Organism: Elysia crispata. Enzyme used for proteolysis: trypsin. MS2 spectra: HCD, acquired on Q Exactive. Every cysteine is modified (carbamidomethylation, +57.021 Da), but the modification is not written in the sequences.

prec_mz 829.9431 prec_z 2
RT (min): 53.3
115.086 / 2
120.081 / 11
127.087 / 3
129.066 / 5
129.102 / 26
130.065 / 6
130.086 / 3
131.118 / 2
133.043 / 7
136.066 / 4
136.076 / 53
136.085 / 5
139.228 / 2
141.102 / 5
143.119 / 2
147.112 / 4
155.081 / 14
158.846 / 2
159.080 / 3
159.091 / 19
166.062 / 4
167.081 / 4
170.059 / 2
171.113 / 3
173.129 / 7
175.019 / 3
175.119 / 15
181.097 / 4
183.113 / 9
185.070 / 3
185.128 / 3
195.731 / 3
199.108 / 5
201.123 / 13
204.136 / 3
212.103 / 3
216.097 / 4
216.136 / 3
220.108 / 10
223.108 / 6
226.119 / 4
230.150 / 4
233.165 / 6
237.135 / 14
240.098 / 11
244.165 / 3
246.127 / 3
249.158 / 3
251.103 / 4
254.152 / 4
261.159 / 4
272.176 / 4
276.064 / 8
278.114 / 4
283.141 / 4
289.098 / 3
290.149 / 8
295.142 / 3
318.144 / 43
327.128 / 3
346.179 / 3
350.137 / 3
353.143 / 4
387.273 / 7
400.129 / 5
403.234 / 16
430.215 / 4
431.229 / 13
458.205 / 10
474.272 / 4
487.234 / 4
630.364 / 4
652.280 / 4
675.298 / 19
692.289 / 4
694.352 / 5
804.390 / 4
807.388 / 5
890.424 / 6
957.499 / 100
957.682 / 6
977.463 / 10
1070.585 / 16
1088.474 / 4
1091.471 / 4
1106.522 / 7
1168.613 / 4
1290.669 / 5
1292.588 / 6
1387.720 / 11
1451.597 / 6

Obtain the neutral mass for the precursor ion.
Evaluating 2 × (m/z − 1.00728) gives 1657.872 Da.

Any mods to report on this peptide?
No modification to report.

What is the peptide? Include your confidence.
  ISAPGYIPTEQDVLR	99%

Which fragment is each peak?
136.076 → immonium Y
173.129 → a2
175.119 → y1
183.113 → b2-18
201.123 → b2
226.119 → internal-APG
244.165 → a3
254.152 → b3-18
318.144 → internal-PGY
387.273 → y3
431.229 → internal-PGYI
957.499 → y8
1070.585 → y9
1290.669 → y11
1387.720 → y12